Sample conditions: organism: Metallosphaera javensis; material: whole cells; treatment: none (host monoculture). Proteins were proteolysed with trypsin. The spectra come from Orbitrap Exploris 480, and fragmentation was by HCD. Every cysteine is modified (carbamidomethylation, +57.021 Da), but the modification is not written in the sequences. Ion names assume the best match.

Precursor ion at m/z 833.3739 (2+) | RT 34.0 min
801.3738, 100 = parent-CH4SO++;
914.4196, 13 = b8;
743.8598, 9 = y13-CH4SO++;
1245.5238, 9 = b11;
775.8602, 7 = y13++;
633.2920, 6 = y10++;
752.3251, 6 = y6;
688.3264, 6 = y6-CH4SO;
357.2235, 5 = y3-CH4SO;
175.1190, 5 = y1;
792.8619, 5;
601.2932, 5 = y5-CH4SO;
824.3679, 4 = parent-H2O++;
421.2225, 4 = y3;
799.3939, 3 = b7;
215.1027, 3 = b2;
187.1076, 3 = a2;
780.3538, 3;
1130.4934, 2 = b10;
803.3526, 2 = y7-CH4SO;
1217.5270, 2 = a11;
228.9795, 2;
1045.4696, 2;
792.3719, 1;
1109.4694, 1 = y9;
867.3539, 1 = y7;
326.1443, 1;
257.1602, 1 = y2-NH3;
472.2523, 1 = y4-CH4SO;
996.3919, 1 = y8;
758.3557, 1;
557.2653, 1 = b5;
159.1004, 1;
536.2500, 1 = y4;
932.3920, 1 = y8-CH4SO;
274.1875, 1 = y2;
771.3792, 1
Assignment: DVADRLEDSEDM[+15.9949]VR, probability 99%
Share of listed intensity explained: 92% | Bond coverage: 11 of 13 | Neutral mass: 1664.733 Da